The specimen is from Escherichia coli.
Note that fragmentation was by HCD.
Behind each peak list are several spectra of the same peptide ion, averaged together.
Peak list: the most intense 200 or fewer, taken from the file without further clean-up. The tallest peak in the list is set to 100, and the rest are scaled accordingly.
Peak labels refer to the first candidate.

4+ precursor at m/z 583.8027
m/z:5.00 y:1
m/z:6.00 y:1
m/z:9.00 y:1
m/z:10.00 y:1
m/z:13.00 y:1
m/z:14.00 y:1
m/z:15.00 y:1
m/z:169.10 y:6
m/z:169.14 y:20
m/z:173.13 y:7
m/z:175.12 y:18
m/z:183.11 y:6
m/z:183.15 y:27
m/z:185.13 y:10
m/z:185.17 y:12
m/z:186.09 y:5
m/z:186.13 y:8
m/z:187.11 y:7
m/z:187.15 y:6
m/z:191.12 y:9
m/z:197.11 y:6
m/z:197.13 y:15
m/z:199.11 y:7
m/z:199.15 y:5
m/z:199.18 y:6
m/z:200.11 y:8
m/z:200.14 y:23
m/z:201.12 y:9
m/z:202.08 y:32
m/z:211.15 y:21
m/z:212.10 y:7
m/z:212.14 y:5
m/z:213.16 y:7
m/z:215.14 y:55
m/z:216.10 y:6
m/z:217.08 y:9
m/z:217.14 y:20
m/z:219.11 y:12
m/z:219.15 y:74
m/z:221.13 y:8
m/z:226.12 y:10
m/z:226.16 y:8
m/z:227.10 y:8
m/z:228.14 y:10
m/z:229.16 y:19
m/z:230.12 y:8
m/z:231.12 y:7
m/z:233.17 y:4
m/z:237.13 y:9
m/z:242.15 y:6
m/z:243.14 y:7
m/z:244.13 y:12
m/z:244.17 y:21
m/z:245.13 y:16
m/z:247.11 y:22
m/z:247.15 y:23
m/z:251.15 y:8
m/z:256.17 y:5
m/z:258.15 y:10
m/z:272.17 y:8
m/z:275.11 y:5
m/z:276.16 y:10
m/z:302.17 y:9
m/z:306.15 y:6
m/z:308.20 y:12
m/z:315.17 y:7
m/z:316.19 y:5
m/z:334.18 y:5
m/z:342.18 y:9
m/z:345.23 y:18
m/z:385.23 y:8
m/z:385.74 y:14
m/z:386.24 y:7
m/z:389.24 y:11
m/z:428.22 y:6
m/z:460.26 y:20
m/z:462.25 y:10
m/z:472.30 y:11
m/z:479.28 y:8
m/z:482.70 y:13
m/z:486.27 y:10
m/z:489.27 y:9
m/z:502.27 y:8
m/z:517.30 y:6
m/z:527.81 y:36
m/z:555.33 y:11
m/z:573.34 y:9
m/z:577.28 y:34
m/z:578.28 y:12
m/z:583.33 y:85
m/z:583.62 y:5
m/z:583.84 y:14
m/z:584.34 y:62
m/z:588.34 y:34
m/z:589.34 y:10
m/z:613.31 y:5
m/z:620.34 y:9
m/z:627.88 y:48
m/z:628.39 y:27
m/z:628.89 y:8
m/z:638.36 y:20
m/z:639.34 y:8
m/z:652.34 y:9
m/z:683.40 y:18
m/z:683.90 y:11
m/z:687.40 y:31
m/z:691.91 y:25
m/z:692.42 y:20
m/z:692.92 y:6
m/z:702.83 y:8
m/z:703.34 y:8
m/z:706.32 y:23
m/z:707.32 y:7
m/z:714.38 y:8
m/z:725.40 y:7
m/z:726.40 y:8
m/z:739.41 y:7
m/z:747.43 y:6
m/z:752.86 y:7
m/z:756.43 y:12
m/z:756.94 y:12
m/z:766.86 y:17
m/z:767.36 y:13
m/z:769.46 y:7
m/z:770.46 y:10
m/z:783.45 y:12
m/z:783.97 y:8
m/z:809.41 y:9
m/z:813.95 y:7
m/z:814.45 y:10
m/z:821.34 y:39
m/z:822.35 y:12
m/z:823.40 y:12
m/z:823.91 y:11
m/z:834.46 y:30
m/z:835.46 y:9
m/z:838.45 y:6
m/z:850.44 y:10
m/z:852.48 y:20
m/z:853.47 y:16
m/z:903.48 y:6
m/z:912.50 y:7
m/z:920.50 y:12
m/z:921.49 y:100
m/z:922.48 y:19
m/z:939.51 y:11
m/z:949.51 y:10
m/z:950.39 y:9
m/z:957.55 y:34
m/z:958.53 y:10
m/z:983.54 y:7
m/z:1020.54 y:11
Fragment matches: 197.11 b2-NH3+, 258.15 y2-H2O+, 276.16 y2+, 389.24 y3+, 428.22 internal EQGL, 462.25 b4+, 517.30 y4+, 577.28 b5+, 578.28 b5+ isotope, 588.34 y5+, 589.34 y5+ isotope, 627.88 y11++, 628.39 y11++ isotope, 628.89 y11++ 2nd isotope, 683.40 y12-NH3++, 683.90 y12-NH3++ isotope, 691.91 y12++, 692.42 y12++ isotope, 692.92 y12++ 2nd isotope, 702.83 b12++, 703.34 b12++ isotope, 706.32 b6+, 707.32 b6+ isotope, 747.43 y13-H2O++, 756.43 y13++, 756.94 y13++ isotope, 766.86 b13++, 767.36 b13++ isotope, 813.95 y14++, 814.45 y14++ isotope, 821.34 b7+, 822.35 b7+ isotope, 823.40 b14++, 823.91 b14++ isotope, 950.39 b8+
Shortlist:
1. GRFTDEDEQGLRQLVAQLEK, 99%
Modified residues: none; Molecular formula: C99H162N30O35; Calculated monoisotopic mass: 2331.1819 Da; Intensity explained: 25%; Backbone bonds with an ion: 13 of 19; Order taken from the database: G1-T4, G10-R12, E19-K20